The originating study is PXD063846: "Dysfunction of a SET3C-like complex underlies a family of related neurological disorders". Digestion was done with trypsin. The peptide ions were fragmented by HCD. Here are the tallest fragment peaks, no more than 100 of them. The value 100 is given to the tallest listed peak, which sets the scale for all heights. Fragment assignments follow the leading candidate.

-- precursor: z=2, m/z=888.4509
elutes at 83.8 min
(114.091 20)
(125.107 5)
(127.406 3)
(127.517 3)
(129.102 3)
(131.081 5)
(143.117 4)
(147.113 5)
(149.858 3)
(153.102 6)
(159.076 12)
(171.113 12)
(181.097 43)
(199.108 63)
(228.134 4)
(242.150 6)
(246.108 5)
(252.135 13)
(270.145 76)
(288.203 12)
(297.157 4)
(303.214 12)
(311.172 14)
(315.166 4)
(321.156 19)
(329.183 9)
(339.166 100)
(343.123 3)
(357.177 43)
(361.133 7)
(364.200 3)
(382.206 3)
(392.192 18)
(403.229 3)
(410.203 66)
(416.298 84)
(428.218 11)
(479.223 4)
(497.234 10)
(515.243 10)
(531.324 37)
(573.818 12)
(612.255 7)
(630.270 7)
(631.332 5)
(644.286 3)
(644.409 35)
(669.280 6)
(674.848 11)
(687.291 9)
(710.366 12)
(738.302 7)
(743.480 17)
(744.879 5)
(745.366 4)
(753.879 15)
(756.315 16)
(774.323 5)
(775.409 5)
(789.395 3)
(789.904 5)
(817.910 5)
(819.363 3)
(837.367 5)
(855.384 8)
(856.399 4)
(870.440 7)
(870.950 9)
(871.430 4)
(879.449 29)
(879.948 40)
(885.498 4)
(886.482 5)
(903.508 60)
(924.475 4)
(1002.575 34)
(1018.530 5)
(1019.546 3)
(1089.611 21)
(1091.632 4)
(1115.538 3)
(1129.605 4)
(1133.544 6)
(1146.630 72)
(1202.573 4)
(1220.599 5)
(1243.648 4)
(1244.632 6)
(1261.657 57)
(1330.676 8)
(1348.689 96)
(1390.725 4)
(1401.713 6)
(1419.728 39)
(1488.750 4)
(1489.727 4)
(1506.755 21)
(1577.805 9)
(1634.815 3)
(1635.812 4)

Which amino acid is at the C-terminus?
K = lysine.

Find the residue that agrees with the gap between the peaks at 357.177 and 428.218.
A gap of 71.041 fits alanine (A), residue mass 71.037.

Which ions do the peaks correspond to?
147.113  y1 +K
303.214  y2 +R
416.298  y3 +L
531.324  y4 +D
644.409  y5 +L
743.480  y6 +V
903.508  y7 +C(cam)
1002.575  y8 +V
1089.611  y9 +S
1146.630  y10 +G
573.818  y10^2
1261.657  y11 +D
631.332  y11^2
1348.689  y12 +S
674.848  y12^2
1419.728  y13 +A
710.366  y13^2
1506.755  y14 +S
753.879  y14^2
1577.805  y15 +A
789.395  y15^2
1634.815  y16 +G
817.910  y16^2
199.108  b2 +(ac)-VG
270.145  b3 +A
357.177  b4 +S
428.218  b5 +A
515.243  b6 +S
630.270  b7 +D
687.291  b8 +G
774.323  b9 +S
129.102  y1-H2O
885.498  y7-H2O
886.482  y7-NH3
1129.605  y10-NH3
1243.648  y11-H2O
1244.632  y11-NH3
1330.676  y12-H2O
1401.713  y13-H2O
1488.750  y14-H2O
1489.727  y14-NH3
744.879  y14-H2O^2
745.366  y14-NH3^2
181.097  b2-H2O
252.135  b3-H2O
339.166  b4-H2O
410.203  b5-H2O
497.234  b6-H2O
669.280  b8-H2O
756.315  b9-H2O
855.384  b10-H2O
114.091  a1
171.113  a2
242.150  a3
329.183  a4
879.449  prec-H2O^2
131.081  int. AS-CO
159.076  int. AS
246.108  int. SAS
361.133  int. SASD
789.904  y15^2 M+1
879.948  prec-H2O^2 M+1
1635.812  y16 M+1

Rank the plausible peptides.
(ac)-VGASASDGSVC(cam)VLDLRK
Estimated confidence: strong, 90%

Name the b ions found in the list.
b2, b3, b4, b5, b6, b7, b8 and b9.